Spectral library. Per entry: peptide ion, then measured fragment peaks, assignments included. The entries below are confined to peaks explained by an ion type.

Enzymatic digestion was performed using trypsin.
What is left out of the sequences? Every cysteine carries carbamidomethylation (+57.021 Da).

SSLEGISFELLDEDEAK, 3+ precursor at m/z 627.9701
130.086[7] "y1-NH3"
147.113[13] "y1"
157.062[7] "b2-H2O"
201.123[8] "y2-NH3"
207.112[28] "SF-CO internal"
218.150[11] "y2"
235.108[14] "SF internal"
270.143[8] "b3-H2O"
300.157[11] "LEG internal"
316.114[7] "DEA internal"
364.151[10] "SFE internal"
587.295[8] "b6"
591.265[16] "y5"
656.319[10] "b7-H2O"
706.287[100] "y6"
819.369[52] "y7"
932.461[28] "y8"
950.439[10] "b9"
1061.496[10] "y9"
Confidence: high